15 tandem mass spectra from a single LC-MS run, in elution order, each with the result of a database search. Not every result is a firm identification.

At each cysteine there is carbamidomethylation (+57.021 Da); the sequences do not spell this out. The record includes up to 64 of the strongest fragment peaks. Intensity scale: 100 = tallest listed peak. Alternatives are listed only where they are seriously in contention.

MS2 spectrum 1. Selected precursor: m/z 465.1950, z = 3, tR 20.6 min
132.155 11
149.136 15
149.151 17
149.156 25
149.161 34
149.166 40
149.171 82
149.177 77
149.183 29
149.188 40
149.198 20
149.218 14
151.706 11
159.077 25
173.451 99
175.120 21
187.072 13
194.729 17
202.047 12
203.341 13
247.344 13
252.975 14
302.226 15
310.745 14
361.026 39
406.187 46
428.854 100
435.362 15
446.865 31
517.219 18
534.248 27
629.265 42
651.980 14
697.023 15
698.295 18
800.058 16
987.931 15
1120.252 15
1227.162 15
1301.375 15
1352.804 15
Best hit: DANRGDCAQACR, 90%
Modified residues: only the fixed ones
Molecular formula: C50H84N22O21S2
Mass error: +0.6 ppm
Peak identities: a2 159.077 | y1 175.120 | b2 187.072 | y3 406.187 | y4-NH3 517.219 | y4 534.248 | b6 629.265

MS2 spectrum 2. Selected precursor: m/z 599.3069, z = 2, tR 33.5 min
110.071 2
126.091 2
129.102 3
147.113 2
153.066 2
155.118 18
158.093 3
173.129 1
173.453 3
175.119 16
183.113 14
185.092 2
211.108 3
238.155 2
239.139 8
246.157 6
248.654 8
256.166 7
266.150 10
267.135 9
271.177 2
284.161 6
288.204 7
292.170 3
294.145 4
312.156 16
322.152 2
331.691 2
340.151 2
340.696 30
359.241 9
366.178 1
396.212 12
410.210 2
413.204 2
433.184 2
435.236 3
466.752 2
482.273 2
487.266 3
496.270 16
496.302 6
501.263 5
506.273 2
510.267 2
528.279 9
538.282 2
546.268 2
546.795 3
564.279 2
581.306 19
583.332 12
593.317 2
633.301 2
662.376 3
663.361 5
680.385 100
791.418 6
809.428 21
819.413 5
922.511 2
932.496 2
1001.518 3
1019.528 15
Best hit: no reliable match

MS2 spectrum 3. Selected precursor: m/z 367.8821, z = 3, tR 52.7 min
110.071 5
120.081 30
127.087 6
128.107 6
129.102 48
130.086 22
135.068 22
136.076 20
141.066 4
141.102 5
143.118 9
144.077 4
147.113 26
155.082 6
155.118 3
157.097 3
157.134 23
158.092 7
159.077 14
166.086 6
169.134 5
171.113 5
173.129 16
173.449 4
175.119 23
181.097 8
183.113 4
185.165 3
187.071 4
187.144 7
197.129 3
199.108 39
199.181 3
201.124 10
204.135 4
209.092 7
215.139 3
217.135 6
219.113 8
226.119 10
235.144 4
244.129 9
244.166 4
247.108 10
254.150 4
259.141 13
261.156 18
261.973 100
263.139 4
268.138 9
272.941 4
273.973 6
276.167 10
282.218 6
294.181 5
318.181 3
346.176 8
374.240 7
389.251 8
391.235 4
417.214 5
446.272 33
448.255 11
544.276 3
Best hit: KNKEEVINK, 20%; KNDKELINK, 15%; other, 65%
More than one peptide fits the precursor and some of the fragments.
Peak identities, assuming the first: y1-H2O 129.102 | y1-NH3 130.086 | y1 147.113 | b2-NH3 226.119 | y2-NH3 244.129 | y2 261.156 | y3 374.240

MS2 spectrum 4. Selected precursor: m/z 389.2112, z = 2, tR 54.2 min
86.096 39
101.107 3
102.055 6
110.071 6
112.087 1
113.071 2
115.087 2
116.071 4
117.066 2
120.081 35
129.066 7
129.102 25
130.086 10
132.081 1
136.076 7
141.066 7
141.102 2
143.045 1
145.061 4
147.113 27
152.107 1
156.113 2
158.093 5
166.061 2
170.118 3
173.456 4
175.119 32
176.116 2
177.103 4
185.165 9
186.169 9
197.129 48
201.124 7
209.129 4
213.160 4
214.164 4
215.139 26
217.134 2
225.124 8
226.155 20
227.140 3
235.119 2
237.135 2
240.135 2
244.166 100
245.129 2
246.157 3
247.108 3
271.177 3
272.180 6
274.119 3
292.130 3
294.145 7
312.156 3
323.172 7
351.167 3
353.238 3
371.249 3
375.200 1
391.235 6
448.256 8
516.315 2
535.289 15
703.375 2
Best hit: ELSGFPK, 90%
Modified residues: none
Molecular formula: C36H56N8O11
Mass error: +1.3 ppm
Peak identities: L/I immonium 86.096 | K immonium 101.107 | a1 102.055 | int. SG-CO 117.066 | F immonium 120.081 | y1-H2O 129.102 | y1-NH3 130.086 | int. SG 145.061 | y1 147.113 | int. LS 201.124 | a2 215.139 | int. FP-CO 217.134 | b2-H2O 225.124 | y2-H2O 226.155 | y2-NH3 227.140 | y2 244.166 | int. FP 245.129 | int. SGF-H2O 274.119 | int. SGF 292.130 | b3-H2O 312.156 | y3 391.235 | y4 448.256 | y5 535.289

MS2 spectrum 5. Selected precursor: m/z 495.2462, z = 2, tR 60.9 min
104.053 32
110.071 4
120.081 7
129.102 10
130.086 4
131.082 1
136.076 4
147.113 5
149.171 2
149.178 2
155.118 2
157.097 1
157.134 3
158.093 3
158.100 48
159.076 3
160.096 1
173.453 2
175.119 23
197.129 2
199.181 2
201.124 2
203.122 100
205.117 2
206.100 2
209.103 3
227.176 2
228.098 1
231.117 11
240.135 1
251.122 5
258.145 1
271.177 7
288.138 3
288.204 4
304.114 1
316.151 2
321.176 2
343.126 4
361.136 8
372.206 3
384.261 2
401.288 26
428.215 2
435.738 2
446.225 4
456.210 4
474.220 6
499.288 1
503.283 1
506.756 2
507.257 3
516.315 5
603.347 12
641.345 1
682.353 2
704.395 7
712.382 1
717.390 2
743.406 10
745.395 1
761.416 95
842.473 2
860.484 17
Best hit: unidentified

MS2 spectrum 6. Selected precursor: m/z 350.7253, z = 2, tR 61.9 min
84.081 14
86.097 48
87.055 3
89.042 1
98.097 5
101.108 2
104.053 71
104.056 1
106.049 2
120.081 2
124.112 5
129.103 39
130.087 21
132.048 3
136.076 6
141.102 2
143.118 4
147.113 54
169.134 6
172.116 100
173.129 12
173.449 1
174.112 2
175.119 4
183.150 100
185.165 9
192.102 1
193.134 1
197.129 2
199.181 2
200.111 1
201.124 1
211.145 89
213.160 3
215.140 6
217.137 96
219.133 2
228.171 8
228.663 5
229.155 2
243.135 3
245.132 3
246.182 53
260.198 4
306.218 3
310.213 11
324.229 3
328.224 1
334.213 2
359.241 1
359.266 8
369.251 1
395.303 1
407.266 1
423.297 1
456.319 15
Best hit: no peptide assigned

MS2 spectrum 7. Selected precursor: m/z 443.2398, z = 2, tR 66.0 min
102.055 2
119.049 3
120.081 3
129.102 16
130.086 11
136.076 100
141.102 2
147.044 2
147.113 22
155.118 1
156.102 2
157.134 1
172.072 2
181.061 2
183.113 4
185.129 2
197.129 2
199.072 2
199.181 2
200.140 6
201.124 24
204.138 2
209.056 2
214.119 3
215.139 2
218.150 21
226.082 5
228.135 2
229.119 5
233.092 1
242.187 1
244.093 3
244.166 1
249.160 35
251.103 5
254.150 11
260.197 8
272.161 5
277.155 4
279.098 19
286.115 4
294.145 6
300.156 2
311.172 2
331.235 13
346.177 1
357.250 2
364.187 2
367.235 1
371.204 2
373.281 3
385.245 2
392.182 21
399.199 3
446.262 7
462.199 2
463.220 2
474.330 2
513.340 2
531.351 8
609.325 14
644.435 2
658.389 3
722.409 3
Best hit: YIYDLAK, 95%
Modified residues: none
Molecular formula: C43H64N8O12
Mass error: +0.8 ppm
Peak identities: y1-H2O 129.102 | y1-NH3 130.086 | Y immonium 136.076 | y1 147.113 | int. LA-CO 157.134 | int. LA 185.129 | y2-H2O 200.140 | y2-NH3 201.124 | y2 218.150 | int. DL 229.119 | a2 249.160 | int. YD-CO 251.103 | b2 277.155 | int. YD 279.098 | int. DLA 300.156 | y3 331.235 | int. IYD 392.182 | y4 446.262 | int. YDLA 463.220 | y5 609.325 | y6 722.409

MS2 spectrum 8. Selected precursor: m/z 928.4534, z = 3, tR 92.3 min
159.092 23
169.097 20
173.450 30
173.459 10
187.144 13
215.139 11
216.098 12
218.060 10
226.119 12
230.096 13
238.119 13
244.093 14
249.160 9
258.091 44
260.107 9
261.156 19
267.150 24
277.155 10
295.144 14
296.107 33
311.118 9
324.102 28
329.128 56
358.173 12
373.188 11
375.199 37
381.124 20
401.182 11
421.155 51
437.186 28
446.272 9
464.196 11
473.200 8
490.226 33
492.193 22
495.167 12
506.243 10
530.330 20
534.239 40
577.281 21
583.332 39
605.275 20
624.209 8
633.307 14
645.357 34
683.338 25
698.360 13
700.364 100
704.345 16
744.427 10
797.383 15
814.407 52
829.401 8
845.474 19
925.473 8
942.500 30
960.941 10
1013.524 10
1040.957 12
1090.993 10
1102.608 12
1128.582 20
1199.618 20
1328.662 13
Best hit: no peptide assigned
A peptide near this m/z would explain some peaks: APCYLVCGYNEEEAWKNPLDNNK (3+), giving b2 169.097 | y2 261.156 | b3 329.128 | y3 375.199 | y4 490.226 | b4 492.193 | b5 605.275 | y6 700.364 | b6 704.345 | y7 814.407 | y8 942.500 | y9 1128.582 | y10 1199.618 | y11 1328.662

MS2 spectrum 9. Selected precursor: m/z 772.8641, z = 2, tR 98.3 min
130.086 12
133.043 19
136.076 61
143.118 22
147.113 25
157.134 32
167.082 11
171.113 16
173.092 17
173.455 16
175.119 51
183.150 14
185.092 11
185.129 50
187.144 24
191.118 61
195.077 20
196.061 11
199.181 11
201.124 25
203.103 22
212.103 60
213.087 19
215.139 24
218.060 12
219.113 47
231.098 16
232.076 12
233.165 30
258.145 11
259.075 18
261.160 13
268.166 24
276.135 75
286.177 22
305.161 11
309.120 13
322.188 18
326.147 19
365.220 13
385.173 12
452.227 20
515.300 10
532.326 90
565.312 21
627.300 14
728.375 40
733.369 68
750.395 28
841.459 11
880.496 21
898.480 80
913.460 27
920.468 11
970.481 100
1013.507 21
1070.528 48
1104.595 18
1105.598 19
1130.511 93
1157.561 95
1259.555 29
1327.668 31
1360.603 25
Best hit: none found
A peptide near this m/z would explain some peaks: AFGLSGDGLYLYNR (2+), giving y1 175.119 | b2 219.113 | b3 276.135 | y3 452.227 | y4 565.312 | y5 728.375 | y6 841.459 | y7 898.480 | y8 1013.507 | y9 1070.528 | y10 1157.561 | y12 1327.668

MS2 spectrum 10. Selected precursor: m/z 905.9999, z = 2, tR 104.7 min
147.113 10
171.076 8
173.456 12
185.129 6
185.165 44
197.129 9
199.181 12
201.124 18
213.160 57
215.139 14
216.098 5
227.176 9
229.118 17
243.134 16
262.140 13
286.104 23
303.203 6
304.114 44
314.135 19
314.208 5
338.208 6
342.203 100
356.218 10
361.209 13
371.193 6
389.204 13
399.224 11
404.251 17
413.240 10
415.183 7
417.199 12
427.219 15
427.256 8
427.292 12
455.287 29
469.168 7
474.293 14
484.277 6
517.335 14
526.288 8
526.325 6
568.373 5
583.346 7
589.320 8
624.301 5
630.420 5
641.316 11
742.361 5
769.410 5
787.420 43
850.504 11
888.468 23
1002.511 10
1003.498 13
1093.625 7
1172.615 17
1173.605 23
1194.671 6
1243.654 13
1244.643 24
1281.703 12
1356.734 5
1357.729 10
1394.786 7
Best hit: STDILSTGSVGYIITGVK, 85%; other, 15%
Modified residues: none
Molecular formula: C80H135N19O28
Mass error: +7.1 ppm
Peak identities: y1 147.113 | b2-H2O 171.076 | b3-H2O 286.104 | y3 303.203 | b3 304.114 | int. ILS 314.208 | int. DIL 342.203 | a4 389.204 | y4 404.251 | b4 417.199 | y5 517.335 | y6 630.420 | y8 850.504 | y11 1093.625 | y12 1194.671 | y13 1281.703 | y14 1394.786

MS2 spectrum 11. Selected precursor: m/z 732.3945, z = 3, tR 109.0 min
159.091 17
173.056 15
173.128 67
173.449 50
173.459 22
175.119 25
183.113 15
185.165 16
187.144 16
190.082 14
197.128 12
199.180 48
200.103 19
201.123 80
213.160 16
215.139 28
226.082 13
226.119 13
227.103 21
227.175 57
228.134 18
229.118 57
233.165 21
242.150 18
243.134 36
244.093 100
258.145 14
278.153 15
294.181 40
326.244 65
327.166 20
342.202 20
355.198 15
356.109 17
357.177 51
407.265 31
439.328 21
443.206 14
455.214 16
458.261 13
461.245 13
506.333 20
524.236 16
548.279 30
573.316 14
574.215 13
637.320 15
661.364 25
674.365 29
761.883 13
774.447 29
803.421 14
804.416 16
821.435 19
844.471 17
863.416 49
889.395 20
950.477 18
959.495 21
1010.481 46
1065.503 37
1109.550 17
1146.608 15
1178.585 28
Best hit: not identified

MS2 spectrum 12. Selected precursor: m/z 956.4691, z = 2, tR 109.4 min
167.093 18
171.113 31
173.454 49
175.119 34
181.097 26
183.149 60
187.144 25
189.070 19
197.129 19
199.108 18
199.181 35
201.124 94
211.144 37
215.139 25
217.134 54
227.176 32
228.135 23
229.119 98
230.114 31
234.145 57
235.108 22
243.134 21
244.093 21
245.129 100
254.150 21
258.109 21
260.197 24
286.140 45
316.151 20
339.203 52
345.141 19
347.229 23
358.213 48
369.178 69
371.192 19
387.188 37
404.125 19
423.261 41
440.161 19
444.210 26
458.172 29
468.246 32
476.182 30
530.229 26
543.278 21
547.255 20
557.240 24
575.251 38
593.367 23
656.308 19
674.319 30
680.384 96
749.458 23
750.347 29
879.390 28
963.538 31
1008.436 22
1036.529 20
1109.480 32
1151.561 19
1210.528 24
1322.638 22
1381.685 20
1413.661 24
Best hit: DLGTIDFNGDDGVGIYLK, 90%
Modified residues: none
Molecular formula: C85H130N20O30
Mass error: -1.3 ppm
Peak identities: a2 201.124 | b2 229.119 | y2 260.197 | b3 286.140 | b4-H2O 369.178 | b4 387.188 | y3 423.261 | y5 593.367 | y7 749.458 | y10 1036.529

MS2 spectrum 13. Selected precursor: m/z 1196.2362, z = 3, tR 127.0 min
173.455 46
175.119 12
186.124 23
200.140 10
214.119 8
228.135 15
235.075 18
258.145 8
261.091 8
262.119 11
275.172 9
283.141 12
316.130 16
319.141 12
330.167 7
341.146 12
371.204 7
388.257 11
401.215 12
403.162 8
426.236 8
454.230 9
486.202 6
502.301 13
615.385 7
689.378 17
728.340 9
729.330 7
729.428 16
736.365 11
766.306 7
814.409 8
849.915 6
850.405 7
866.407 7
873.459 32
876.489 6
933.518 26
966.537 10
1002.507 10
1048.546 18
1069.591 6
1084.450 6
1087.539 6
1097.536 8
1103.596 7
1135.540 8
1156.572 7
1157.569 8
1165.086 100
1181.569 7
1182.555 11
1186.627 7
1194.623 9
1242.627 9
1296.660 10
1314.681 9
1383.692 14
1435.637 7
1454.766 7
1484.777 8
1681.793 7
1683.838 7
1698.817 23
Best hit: no peptide assigned

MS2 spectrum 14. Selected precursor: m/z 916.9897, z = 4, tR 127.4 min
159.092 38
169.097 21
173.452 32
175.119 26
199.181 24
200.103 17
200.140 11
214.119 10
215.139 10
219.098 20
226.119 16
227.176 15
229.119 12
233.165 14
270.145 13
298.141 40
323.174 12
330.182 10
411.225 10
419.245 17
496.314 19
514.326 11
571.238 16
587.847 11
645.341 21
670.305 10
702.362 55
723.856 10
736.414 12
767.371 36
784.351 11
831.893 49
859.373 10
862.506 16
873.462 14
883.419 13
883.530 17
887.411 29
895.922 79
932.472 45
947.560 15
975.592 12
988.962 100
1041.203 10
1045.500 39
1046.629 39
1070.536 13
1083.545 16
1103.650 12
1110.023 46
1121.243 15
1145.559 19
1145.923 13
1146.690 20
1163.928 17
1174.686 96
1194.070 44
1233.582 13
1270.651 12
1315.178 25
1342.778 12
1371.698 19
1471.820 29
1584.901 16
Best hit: unassigned

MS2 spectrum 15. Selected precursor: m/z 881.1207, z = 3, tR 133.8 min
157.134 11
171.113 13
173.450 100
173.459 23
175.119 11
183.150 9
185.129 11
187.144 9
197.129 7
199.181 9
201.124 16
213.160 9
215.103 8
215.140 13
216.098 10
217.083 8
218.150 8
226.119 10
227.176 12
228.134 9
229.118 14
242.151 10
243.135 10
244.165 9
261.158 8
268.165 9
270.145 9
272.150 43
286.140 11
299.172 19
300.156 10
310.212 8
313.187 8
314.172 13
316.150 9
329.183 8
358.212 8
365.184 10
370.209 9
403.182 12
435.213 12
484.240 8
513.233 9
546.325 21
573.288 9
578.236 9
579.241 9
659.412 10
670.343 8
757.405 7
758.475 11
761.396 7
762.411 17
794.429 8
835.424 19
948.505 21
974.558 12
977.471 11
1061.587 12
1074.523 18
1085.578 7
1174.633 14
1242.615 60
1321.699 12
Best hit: none found

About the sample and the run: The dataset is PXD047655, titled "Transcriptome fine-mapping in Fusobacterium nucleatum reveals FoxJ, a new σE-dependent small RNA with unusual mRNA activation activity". Species of origin: Fusobacterium nucleatum subsp. nucleatum ATCC 23726. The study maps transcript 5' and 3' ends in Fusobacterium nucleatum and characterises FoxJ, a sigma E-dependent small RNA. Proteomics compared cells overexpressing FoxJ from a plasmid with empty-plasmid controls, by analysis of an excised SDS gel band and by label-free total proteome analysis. Sample conditions: strain: ATCC 23726; material: cells; genome: NZ_CP028109.1. The peptides result from digestion with trypsin. The spectra come from Orbitrap Fusion, and fragmentation was by HCD.